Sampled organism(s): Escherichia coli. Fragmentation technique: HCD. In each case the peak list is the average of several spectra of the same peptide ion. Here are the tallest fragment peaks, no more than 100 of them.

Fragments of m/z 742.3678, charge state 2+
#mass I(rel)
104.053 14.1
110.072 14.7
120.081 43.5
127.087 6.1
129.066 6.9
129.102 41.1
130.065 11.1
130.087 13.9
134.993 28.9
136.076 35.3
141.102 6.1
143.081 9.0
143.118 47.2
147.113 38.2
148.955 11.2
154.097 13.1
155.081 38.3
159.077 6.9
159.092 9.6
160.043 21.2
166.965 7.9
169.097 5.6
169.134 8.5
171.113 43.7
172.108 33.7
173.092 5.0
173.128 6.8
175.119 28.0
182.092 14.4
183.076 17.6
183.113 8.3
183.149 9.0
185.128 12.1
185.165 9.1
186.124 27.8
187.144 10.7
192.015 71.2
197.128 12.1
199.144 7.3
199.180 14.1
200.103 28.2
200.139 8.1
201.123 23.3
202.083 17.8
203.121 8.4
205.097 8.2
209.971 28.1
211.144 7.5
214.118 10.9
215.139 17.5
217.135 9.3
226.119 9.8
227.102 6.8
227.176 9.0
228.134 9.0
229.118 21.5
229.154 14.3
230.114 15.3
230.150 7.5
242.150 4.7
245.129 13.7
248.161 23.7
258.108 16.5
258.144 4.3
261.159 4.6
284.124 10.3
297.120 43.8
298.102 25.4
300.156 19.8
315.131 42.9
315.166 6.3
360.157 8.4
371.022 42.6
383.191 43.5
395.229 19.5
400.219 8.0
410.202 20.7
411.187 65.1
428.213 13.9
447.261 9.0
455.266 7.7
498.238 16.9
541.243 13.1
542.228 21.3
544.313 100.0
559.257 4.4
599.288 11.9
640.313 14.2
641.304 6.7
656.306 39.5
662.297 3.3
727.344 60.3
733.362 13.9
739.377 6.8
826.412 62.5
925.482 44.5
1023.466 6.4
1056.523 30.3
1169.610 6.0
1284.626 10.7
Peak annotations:
* 147.113 = y1
* 248.161 = y2
* 395.229 = y3
* 498.238 = y4
* 599.288 = y5
* 656.306 = y6
* 727.344 = y7
* 826.412 = y8
* 925.482 = y9
* 1056.523 = y10
* 1169.610 = y11
* 1284.626 = y12
* 200.103 = b2
* 315.131 = b3
* 428.213 = b4
* 559.257 = b5
* 129.102 = y1-H2O
* 130.087 = y1-NH3
* 230.150 = y2-H2O
* 182.092 = b2-H2O
* 183.076 = b2-NH3
* 297.120 = b3-H2O
* 298.102 = b3-NH3
* 410.202 = b4-H2O
* 411.187 = b4-NH3
* 541.243 = b5-H2O
* 542.228 = b5-NH3
* 640.313 = b6-H2O
* 739.377 = b7-H2O
* 172.108 = a2
* 400.219 = a4
* 733.362 = p-H2O^2+
* 129.066 = AG internal
* 143.118 = VA-CO internal
* 159.077 = GT internal
* 171.113 = VA internal
* 199.144 = VV internal
* 201.123 = DL-CO internal
* 217.135 = LM-CO internal
* 228.134 = VAG internal
* 229.118 = DL internal
* 230.114 = AGT internal
* 245.129 = LM internal
* 300.156 = ADL internal
* 360.157 = DLM internal
* 104.053 = immonium M
* 120.081 = immonium F
Top candidate: QADLMVVAGTCFTK
Certainty: 0.99
Modifications: none; Chemical formula: C64H106N16O20S2; Calculated monoisotopic mass: 1482.7211 Da; Backbone bonds with an ion: 12 of 13; Taxon: Escherichia coli